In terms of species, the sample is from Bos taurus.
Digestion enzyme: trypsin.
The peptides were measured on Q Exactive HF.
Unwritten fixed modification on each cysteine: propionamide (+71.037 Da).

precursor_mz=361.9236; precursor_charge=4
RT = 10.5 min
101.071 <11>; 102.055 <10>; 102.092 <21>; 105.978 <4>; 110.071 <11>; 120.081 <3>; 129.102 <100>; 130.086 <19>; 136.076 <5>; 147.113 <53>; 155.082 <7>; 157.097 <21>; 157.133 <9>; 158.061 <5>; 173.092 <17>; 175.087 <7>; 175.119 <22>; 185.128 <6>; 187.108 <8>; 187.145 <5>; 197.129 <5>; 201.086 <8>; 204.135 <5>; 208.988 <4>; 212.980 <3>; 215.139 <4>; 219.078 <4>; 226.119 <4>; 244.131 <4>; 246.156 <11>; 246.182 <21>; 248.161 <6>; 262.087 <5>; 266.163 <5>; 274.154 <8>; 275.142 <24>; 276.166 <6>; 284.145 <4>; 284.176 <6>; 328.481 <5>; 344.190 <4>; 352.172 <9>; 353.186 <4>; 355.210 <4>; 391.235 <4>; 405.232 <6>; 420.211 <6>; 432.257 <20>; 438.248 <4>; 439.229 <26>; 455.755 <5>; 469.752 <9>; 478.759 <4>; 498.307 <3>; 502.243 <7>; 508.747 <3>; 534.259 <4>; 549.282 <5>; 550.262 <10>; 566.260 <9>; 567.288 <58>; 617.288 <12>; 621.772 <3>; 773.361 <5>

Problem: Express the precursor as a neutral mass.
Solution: Evaluating 4 × (m/z − 1.00728) gives 1443.665 Da.

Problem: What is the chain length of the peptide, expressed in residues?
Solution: 13 residues.

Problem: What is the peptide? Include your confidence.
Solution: LAEDDKDGVM(+15.99)AHK
Chance of being right: 99%
Competing matches: none

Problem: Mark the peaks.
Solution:
immonium E 102.055
immonium H 110.071
y1-H2O+ 129.102
y1-NH3+ 130.086
y1+ 147.113
a2+ 157.133
b2+ 185.128
y2-H2O+ 266.163
y2+ 284.176
y3+ 355.210
y4-CH4SO+ 438.248
y4+ 502.243
y9++ 508.747
y10-CH4SO++ 534.259
y10++ 566.260
y11-H2O++ 621.772
y7+ 773.361

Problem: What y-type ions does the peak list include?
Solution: y1, y2, y3, y4, y7, y9 and y10.

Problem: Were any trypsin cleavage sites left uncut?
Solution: Uncut after K6; total 1.

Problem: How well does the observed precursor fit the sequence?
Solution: Calc. m/z 361.9239, error -0.8 ppm.

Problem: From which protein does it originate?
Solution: ubiquitinyl hydrolase 1 (USP9X, G5E630), residues 494 to 506 (shared; other genes: 3).